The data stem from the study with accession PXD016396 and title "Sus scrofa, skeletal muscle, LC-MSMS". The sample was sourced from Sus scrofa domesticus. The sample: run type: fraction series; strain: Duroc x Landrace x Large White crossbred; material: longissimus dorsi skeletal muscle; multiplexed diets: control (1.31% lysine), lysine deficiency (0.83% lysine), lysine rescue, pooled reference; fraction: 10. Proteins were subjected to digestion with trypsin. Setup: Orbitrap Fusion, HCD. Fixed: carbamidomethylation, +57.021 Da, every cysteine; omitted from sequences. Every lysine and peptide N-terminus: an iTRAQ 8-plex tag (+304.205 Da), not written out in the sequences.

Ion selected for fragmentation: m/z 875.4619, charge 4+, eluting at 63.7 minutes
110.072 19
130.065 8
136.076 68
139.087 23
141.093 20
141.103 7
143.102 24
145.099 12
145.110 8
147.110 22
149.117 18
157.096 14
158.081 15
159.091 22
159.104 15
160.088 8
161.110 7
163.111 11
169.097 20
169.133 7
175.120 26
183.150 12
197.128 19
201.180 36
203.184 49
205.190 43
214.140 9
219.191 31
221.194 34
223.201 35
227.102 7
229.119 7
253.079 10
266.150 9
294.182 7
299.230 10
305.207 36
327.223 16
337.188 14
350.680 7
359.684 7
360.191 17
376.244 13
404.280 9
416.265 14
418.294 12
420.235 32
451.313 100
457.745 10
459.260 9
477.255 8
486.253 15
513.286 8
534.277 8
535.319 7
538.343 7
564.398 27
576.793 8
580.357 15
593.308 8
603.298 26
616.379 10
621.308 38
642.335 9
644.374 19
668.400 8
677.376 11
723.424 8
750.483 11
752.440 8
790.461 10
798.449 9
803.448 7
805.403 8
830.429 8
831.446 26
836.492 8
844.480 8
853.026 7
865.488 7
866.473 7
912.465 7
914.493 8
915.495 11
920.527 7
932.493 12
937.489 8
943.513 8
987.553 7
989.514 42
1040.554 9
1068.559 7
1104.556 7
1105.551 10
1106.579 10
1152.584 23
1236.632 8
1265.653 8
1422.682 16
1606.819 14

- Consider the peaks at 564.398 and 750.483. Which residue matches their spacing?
  The peaks are 186.085 apart, matching tryptophan (W) with residue mass 186.079.

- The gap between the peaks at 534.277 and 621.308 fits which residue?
  The interval measures 87.031 and matches serine (S), residue mass 87.032.

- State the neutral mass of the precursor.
  3497.818 Da, the result of (m/z minus 1.00728) times 4.

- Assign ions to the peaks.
  451.31 y1 | 136.08 imm(Y) | 989.51 b8 | 621.31 b4 | 305.21 tag ion | 420.24 b1 | 564.40 y2 | 603.30 b4-H2O | 831.45 b6 | 1152.58 b9 | 159.09 imm(W) | 932.49 b7 | 750.48 y3 | 534.28 b3 | 477.26 b2 | 1265.65 b10 | 914.49 b7-H2O | 803.45 a6

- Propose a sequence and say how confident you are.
  * DGGSPITGYLVEYKEEGTEDWIK | 99%

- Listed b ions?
  b1, b2, b3, b4, b6, b7, b8, b9 and b10.

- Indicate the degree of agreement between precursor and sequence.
  The m/z calculates to 875.4656, so the error is -4.3 ppm.

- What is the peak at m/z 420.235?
  The ion b1 gives the peak at m/z 420.235; it corresponds to the first residue (D), charge 1+.